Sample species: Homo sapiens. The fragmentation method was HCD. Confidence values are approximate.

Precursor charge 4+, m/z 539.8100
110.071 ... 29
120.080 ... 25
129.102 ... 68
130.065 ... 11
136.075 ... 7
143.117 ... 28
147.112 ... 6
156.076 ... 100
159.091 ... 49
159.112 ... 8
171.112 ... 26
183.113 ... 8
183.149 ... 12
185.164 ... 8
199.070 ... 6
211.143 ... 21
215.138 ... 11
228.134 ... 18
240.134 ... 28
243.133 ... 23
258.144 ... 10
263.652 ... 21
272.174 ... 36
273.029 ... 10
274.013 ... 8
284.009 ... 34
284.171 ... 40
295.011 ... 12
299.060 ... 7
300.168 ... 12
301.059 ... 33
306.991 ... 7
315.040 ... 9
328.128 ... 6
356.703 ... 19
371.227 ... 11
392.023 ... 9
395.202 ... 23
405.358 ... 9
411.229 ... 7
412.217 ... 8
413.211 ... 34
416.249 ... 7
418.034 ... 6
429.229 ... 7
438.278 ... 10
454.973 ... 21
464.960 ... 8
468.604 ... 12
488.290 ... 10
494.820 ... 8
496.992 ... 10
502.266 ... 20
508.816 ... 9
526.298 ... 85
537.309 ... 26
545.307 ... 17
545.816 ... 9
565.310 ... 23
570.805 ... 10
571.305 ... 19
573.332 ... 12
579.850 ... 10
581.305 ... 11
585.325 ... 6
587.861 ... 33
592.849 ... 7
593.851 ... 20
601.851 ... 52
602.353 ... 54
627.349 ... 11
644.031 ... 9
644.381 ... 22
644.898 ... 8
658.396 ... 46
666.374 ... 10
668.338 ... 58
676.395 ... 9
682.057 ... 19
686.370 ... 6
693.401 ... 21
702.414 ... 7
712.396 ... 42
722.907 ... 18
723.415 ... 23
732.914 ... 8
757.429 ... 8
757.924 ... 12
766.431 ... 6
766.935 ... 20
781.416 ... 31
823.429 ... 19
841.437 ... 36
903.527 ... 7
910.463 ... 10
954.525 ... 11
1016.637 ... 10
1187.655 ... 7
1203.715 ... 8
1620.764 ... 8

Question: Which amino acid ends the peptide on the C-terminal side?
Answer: Histidine, written H.

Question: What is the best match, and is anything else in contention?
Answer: LNTHVKPLIWIESVIEKH (0.99)

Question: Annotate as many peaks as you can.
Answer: immonium H = 110.071 | y1+ = 156.076 | immonium W = 159.091 | PL-CO internal = 183.149 | PL internal = 211.143 | IE-CO internal = 215.138 | b2+ = 228.134 | EK-H2O internal = 240.134 | IE internal = 243.133 | EK internal = 258.144 | y4++ = 263.652 | IW-CO internal = 272.174 | y2+ = 284.171 | IW internal = 300.168 | y6++ = 356.703 | IEK internal = 371.227 | y3-H2O+ = 395.202 | y7-H2O++ = 412.217 | y3+ = 413.211 | b9++ = 508.816 | y4+ = 526.298 | a5+ = 537.309 | b5+ = 565.310 | y9++ = 570.805 | b10-H2O++ = 592.849 | b10++ = 601.851 | b10++ isotope = 602.353 | y10++ = 627.349 | b11++ = 658.396 | b6+ = 693.401 | y6+ = 712.396 | b12++ = 722.907 | y12-H2O++ = 723.415 | b13-H2O++ = 757.429 | b13-NH3++ = 757.924 | b13++ = 766.431 | y7-H2O+ = 823.429 | y7+ = 841.437 | b8+ = 903.527 | y8+ = 954.525 | b9+ = 1016.637

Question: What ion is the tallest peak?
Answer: The annotation at m/z 156.076 is y1+, which stands for the last residue (H), charge 1+.